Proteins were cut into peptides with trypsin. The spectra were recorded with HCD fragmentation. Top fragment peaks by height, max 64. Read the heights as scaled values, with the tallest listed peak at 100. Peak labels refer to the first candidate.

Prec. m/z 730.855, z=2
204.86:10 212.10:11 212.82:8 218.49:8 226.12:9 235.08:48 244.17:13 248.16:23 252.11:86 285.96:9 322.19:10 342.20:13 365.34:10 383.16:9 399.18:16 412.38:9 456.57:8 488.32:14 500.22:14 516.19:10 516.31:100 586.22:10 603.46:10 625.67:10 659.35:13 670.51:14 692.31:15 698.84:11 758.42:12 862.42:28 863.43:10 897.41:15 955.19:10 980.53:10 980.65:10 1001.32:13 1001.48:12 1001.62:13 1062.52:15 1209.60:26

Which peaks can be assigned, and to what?
235.08 b2-NH3; 248.16 y2; 252.11 b2; 399.18 b3; 500.22 b4; 692.31 y6; 862.42 y8; 1062.52 y10; 1209.60 y11

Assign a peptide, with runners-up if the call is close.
{"NHFTVGIDDDVTK": "confident"}

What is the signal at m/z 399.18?
What appears at m/z 399.18 is b3, namely the first 3 residues (NHF), charge 1+.

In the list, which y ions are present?
y2, y6, y8, y10 and y11.

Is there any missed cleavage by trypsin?
No, none.